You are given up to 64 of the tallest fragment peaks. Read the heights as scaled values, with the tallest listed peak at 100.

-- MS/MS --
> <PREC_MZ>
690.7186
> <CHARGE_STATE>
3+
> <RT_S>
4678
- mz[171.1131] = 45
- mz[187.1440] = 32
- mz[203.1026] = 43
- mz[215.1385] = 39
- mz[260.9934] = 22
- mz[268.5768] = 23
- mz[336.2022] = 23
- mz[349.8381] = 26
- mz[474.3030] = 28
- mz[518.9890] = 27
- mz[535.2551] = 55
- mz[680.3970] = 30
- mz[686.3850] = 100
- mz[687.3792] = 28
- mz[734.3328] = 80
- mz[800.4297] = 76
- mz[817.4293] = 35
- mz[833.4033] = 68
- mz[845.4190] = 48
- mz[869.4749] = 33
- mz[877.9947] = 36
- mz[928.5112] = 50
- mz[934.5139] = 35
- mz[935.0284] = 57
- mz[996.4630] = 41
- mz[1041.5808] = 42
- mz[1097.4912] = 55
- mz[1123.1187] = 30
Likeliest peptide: TTIEEDKIVLKNPDLSVR
Match confidence: very likely
PTMs: none | Theoretical neutral mass: 2069.1368 Da | Precursor error: -1.4 ppm | Explained intensity: 33% | Bond coverage: 6 of 17 | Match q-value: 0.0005 | Protein: Actin-histidine N-methyltransferase (Setd3, Q91WC0) | Protein's organism: Mus musculus | Neutral mass: 2069.134 Da
Peak identities:
b2 203.1026
y4 474.3030
y6 686.3850
y7 800.4297
y15-NH3++ 869.4749
y15++ 877.9947
y8 928.5112
y16++ 934.5139

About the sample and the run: Sample from Mus musculus. Digestion enzyme: trypsin. Instrument: Orbitrap Exploris 480 (fragmentation by HCD).